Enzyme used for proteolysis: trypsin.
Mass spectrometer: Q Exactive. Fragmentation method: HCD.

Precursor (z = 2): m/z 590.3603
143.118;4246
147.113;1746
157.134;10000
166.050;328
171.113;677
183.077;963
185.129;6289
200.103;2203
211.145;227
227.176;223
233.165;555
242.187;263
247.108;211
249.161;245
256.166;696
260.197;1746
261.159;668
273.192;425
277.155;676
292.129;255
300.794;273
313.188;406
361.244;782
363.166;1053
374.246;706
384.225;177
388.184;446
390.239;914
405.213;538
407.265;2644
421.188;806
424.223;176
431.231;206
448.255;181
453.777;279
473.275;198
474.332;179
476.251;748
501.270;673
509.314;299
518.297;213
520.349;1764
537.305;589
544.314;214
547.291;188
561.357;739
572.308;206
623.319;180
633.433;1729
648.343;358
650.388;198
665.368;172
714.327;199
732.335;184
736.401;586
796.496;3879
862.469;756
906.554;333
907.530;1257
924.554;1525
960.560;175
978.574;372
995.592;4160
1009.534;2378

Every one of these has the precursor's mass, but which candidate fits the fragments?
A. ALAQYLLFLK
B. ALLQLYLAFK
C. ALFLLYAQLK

ALAQYLLFLK, option A. b and y ions that find a matching peak: 12 for A, 3 for B and 4 for C.

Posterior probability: 99%
Assigned peaks:
157.13 a2
185.13 b2
995.59 y8
796.50 y6
407.27 y3
200.10 AQ internal
520.35 y4
147.11 y1
260.20 y2
633.43 y5
924.55 y7
907.53 y7-NH3
363.17 AQY internal
390.24 y3-NH3
476.25 LAQY internal
374.25 LLF internal
256.17 b3
277.16 YL internal
261.16 LF internal
537.31 YLLF internal
233.17 LF-CO internal
405.21 QYL internal
313.19 LAQ internal
978.57 y8-NH3
242.19 y2-H2O
292.13 QY internal
249.16 YL-CO internal
227.18 LL internal
518.30 QYLL internal
547.29 b5
384.23 b4